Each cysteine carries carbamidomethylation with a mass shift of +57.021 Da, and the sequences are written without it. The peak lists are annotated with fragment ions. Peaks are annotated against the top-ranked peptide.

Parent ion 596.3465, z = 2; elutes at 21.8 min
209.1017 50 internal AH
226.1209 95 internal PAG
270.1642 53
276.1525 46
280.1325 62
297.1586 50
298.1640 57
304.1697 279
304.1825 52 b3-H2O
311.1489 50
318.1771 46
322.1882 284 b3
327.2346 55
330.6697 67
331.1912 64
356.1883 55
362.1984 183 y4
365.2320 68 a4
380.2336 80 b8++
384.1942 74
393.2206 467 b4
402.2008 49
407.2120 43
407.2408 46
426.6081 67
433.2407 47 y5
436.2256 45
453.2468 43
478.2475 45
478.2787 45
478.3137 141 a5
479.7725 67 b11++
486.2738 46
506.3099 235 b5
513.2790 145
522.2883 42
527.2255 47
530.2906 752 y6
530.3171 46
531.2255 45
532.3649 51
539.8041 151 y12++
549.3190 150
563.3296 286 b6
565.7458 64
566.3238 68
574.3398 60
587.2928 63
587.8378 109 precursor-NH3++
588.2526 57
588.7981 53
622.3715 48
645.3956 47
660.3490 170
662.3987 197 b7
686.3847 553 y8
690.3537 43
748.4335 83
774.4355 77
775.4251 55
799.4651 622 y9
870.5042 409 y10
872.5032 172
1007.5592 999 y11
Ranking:
* IAHALGVPAGASK [99%]
PTMs: none; Chemical formula: C53H90N16O15; Theoretical neutral mass: 1190.6772 Da; Error: +1.1 ppm; From protein: Porphobilinogen deaminase (hemC, B8GXG1); Species: Caulobacter vibrioides; Precursor neutral mass: 1190.678 Da; Order not fixed by the main ion series: G10-A11, S12-K13

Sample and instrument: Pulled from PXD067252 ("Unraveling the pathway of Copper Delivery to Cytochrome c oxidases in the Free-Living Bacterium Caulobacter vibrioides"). The biological source of the sample is Caulobacter vibrioides NA1000. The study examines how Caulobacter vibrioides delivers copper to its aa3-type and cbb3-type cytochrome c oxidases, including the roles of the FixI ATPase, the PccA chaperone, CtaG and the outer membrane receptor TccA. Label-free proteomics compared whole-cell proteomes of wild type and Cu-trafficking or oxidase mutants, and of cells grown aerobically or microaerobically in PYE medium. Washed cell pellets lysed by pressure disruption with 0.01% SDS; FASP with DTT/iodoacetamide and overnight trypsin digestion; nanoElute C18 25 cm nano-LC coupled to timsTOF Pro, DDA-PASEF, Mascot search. Recorded for this sample: strain: NA1000; material: whole cells. Protease used: trypsin. Measured on timsTOF Pro.